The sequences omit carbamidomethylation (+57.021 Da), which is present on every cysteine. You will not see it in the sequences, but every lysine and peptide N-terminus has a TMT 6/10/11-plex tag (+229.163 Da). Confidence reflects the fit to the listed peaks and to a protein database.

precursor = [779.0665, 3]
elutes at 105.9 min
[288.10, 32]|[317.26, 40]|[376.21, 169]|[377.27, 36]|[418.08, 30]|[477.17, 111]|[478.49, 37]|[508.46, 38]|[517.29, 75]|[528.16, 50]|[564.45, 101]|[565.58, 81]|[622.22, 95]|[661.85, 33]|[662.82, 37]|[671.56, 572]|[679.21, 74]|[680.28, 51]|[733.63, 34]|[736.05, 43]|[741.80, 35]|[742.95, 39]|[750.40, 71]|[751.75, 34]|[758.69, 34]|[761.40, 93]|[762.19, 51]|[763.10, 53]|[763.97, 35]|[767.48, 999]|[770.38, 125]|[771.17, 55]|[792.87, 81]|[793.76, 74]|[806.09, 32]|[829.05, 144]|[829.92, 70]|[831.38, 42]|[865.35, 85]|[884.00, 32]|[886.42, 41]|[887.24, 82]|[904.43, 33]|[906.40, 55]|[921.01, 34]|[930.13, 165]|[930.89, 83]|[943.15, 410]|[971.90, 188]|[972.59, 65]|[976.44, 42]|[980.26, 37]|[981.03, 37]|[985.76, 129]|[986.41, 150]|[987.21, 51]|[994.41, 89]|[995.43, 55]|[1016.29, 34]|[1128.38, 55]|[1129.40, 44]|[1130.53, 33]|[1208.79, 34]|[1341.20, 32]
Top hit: SPPFDNQLNVEDADSTK
Confidence: 99%
Other possibilities: -
PTMs: only the fixed ones
Calculated mass: 2334.1745 Da
Precursor mass error: +1.4 ppm
Explained intensity: 38%
Bond coverage: 11 of 16
From protein: Secretogranin-3 (Scg3, P47867)
Location: 99-115
Residues whose order the peaks leave open: P2-N6, Q7-L8
Explained peaks: 317.26 is b1, 376.21 is y1, 377.27 is y1 M+1, 477.17 is y2, 564.45 is y3, 622.22 is b9(2+), 671.56 is b10(2+), 679.21 is y4, 750.40 is y5, 829.05 is b13(2+), 865.35 is y6, 886.42 is b14(2+), 887.24 is b6, 930.13 is b15(2+), 971.90 is b16-18(2+) or b16-17(2+), 976.44 is y7-18, 994.41 is y7, 995.43 is y7 M+1, 1128.38 is b8, 1129.40 is b8 M+1

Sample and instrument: The study's record names Homo sapiens and Mus musculus. Sample conditions: material: hippocampus; tmt channels: Ubqln2 knockout and wild type littermates mixed; method: TMT10-plex SPS-MS3, Orbitrap Fusion; fraction: 10. Proteins were digested with trypsin. The method of fragmentation was CID. Fragment m/z values are accurate only to about 0.5.